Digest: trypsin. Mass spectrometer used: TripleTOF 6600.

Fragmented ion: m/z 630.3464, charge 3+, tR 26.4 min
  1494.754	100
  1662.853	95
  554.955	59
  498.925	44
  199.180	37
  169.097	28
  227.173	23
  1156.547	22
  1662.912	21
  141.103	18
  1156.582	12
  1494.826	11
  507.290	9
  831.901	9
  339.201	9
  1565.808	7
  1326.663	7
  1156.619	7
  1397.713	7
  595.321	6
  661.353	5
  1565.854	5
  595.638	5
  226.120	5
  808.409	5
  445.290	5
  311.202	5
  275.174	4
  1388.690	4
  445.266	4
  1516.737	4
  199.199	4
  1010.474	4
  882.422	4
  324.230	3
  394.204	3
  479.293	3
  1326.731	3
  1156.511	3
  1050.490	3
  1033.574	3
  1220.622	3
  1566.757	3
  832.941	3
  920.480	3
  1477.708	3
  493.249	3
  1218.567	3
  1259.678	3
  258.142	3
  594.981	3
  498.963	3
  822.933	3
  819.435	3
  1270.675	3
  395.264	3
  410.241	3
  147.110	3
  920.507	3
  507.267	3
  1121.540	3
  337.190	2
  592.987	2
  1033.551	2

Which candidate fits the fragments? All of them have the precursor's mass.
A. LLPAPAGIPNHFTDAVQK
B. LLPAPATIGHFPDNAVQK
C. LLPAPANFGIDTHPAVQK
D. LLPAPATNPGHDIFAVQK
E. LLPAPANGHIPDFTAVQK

The answer is LLPAPAGIPNHFTDAVQK, option A. Count the b and y ions that match: 13 for A, 10 for B, 10 for C, 10 for D and 11 for E.

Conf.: high, 99%
Assigned peaks: 141.103: int(PA-CO) | 147.110: y1 | 169.097: int(PA) | 199.180: a2 | 226.120: int(PAG) | 227.173: b2 | 258.142: y2-NH3 | 275.174: y2 | 324.230: b3 | 339.201: int(PAGI) | 395.264: b4 | 507.290: int(PAPAGI) | 554.955: y16+++ | 661.353: y6 | 808.409: y7 | 822.933: y16-H2O++ | 1156.582: y10 | 1326.663: y12 | 1397.713: y13 | 1494.754: y14 | 1565.808: y15 | 1662.853: y16